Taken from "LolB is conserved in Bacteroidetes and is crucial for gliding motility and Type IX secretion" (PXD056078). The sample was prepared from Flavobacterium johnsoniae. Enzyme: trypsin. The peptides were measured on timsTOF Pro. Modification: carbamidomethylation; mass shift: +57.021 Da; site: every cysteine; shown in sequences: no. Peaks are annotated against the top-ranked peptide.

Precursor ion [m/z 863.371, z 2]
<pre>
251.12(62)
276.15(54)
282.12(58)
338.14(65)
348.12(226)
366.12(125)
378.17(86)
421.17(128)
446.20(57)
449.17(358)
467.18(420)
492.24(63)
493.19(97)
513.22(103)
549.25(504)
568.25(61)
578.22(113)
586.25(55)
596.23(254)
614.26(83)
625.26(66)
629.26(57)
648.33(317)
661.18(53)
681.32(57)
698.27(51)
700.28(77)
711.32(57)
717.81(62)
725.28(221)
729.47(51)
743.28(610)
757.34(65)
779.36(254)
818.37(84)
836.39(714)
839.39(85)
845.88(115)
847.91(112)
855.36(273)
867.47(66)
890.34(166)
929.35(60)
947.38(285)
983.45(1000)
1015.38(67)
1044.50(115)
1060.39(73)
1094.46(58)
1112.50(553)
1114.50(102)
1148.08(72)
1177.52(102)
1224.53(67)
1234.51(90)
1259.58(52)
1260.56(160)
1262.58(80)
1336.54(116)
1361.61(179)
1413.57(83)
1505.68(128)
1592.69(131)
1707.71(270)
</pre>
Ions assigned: y2 +EK (276.15); y5 +GSE (549.25); y6 +V (648.33); y7 +M (779.36); y8 +G (836.39); y9 +F (983.45); y10 +E (1112.50); y11 +F (1259.58); b3 +DSY (366.12); b4 +T (467.18); b5 +F (614.26); b6 +E (743.28); b7 +F (890.34); b8 +G (947.38); b11 +MVG (1234.51); y8-H2O (818.37); y10-H2O (1094.46); y13-H2O (1505.68); y14-H2O (1592.69); b3-H2O (348.12); b4-H2O (449.17); b5-H2O (596.23); b6-H2O (725.28); b8-H2O (929.35); b9-H2O (1060.39); a3 (338.14); a5 (586.25); int. TFE (378.17)
Peptide matches:
- DSYTFEFGMVGSEEK (almost certain)
Modifications: none
Calculated mass: 1724.7240 Da
Residues the ladder does not order: D1-Y3, S12-E13, E14-K15